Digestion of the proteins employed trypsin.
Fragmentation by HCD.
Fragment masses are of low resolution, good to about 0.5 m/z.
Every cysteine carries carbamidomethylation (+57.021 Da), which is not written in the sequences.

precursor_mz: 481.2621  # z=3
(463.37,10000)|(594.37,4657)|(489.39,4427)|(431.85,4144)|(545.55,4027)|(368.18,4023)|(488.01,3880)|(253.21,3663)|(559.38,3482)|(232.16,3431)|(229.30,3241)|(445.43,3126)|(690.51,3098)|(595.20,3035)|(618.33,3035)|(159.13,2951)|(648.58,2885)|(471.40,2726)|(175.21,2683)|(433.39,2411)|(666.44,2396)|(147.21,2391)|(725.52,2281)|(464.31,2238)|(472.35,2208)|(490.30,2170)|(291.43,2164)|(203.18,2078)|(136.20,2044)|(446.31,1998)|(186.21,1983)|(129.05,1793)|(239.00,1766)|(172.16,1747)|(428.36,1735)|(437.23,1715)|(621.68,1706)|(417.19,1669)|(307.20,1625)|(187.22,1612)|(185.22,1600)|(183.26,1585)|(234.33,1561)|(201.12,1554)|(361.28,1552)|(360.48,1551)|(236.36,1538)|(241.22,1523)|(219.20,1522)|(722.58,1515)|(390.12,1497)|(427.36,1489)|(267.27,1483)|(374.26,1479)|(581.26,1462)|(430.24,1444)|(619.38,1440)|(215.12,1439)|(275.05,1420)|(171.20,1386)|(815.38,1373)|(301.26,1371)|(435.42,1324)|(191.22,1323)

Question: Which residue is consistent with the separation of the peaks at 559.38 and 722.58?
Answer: A difference of 163.20 is observed; it matches tyrosine (Y), residue mass 163.06.

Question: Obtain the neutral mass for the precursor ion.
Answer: It comes to 1440.764 Da, via (m/z − 1.00728) × 3.

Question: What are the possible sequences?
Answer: (ac)-M(ox)KLKYSGLTASGK (highly likely)

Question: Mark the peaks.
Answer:
ion	m/z
y5	463.37
b4	559.38
y5^2	232.16
b12^2	648.58
y1	147.21
y5 isotope	464.31
y3	291.43
immonium Y	136.20
y2-H2O	186.21
b5	722.58

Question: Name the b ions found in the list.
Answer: b4, b5 and b12.

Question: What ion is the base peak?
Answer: Peak at m/z 463.37, assigned y5: the last 5 residues (TASGK), charge 1+.